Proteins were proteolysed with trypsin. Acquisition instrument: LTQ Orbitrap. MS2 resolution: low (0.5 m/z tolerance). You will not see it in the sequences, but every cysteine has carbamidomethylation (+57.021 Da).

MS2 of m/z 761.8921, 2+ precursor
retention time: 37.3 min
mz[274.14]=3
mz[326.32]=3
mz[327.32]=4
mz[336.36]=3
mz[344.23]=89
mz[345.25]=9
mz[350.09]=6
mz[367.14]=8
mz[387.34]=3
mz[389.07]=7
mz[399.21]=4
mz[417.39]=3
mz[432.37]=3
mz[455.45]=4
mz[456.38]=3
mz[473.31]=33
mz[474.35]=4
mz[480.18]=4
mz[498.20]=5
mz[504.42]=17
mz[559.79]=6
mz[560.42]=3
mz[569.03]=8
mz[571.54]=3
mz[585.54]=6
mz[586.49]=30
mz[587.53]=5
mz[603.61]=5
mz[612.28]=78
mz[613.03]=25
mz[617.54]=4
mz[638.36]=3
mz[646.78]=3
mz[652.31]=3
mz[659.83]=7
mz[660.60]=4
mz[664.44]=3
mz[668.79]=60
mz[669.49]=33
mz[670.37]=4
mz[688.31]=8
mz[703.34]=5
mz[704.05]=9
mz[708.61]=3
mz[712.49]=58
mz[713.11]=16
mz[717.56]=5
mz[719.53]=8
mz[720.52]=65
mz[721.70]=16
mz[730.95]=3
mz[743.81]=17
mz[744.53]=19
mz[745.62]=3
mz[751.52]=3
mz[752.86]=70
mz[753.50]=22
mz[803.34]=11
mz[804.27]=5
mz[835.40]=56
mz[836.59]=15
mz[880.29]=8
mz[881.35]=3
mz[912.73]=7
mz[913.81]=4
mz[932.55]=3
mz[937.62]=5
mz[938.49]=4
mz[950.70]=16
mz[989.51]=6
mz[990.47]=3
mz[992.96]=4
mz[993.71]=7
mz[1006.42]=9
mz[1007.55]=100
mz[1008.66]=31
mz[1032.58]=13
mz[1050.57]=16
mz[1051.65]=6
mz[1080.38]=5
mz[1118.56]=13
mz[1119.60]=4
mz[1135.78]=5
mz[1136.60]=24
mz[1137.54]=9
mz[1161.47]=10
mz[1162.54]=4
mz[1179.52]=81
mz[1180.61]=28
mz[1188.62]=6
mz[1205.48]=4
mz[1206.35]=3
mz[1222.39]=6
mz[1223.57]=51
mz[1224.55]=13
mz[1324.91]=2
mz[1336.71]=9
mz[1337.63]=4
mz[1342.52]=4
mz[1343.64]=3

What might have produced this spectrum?
VSISEGDDK(+6.02)IEYR(+6.02)
Match probability: 99%

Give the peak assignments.
344.23 is y2, 473.31 is y3, 586.49 is y4, 720.52 is y5, 835.40 is y6, 950.70 is y7, 1007.55 is y8, 504.42 is y8++, 1136.60 is y9, 1223.57 is y10, 612.28 is y10++, 1336.71 is y11, 668.79 is y11++, 712.49 is y12++, 387.34 is b4, 688.31 is b7, 803.34 is b8, 937.62 is b9, 1050.57 is b10, 1179.52 is b11, 932.55 is y7-H2O, 989.51 is y8-H2O, 1118.56 is y9-H2O, 498.20 is b5-H2O, 1032.58 is b10-H2O, 1161.47 is b11-H2O, 752.86 is parent-H2O++, 474.35 is y3 M+1, 587.53 is y4 M+1, 721.70 is y5 M+1, 804.27 is b8 M+1, 836.59 is y6 M+1, 938.49 is b9 M+1, 1008.66 is y8 M+1, 1051.65 is b10 M+1, 1137.54 is y9 M+1, 1180.61 is b11 M+1, 1224.55 is y10 M+1, 1337.63 is y11 M+1